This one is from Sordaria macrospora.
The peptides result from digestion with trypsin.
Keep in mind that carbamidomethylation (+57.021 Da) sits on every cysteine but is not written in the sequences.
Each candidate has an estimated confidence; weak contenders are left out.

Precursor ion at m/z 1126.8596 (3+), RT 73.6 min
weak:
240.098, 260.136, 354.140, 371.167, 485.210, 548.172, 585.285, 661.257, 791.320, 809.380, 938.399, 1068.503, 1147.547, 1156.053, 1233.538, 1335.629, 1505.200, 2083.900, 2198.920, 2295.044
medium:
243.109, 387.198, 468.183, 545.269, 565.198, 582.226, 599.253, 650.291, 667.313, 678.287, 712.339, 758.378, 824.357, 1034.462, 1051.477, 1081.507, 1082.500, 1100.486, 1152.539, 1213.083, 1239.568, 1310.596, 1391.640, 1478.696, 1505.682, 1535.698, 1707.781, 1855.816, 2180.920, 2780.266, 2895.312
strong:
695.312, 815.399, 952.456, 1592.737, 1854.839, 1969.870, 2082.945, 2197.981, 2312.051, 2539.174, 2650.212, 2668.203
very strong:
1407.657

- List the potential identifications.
  1. GGQQNNIENLLDIDFDGGAPASAEHGGGVGTPDR	99%

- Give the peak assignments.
  1407.657 (y15) | 1592.737 (y18) | 1969.870 (y21) | 815.399 (y9) | 2082.945 (y22) | 2197.981 (y23) | 952.456 (y10) | 1854.839 (y20) | 695.312 (b7-NH3) | 2650.212 (y27-NH3) | 1239.568 (y13) | 387.198 (y3) | 582.226 (b6-NH3) | 545.269 (y5) | 1152.539 (y12) | 1478.696 (y16) | 1707.781 (y19) | 243.109 (b3) | 1051.477 (b10-NH3) | 712.339 (b7) | 758.378 (y8) | 1082.500 (y11 13C) | 1535.698 (y17) | 1081.507 (y11) | 468.183 (b5-NH3) | 2180.920 (y23-NH3) | 824.357 (b8-NH3) | 1310.596 (y14) | 599.253 (b6) | 371.167 (b4) | 485.210 (b5) | 938.399 (b9-NH3) | 354.140 (b4-NH3) | 1068.503 (b10)